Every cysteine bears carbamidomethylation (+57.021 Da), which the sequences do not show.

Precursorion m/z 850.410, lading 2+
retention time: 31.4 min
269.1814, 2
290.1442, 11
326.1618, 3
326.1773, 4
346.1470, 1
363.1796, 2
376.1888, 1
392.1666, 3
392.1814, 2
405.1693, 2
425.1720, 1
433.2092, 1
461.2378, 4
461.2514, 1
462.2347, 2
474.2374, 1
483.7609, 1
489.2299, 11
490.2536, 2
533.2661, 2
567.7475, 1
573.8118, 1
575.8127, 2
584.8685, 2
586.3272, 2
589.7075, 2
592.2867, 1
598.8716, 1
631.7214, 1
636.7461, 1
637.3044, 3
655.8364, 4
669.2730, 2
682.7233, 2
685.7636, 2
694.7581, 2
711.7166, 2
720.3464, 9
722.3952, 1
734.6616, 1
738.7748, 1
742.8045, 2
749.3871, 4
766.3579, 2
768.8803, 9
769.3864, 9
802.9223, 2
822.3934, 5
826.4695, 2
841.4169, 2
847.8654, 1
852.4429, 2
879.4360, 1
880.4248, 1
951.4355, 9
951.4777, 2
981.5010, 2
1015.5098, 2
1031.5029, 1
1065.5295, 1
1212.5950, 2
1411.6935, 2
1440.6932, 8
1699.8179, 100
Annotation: y2 +DR 290.1442, y3 +D 405.1693, y4 +K 533.2661, y7 +TST 822.3934, y8 +E 951.4355, y11^2+ +VFI 655.8364, y12^2+ +E 720.3464, y13^2+ +P 768.8803, b4 489.2299, b6 +FI 749.3871, a4 461.2378, parent-H2O^2+ 841.4169, parent 1699.8179, EVF internal 376.1888, y13^2+ isotope 769.3864
ID: YPEVFIETSTKDDR
Posterior probability: 0.99
Chemical formula: C75H114N18O27; Share of listed intensity explained: 66%; Bond coverage: 9 of 13; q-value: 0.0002; From protein: Serine protease, peptidase family S9A (CCNA_03802, A0A0H3CD87); Position in protein: 649-662; Species: Caulobacter vibrioides

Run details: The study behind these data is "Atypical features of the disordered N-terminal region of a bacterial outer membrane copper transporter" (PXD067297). Sample species: Caulobacter vibrioides NA1000. Conditions of this sample: strain: NA1000; medium: PYE. Proteolytic enzyme: trypsin. Data were collected on timsTOF Pro.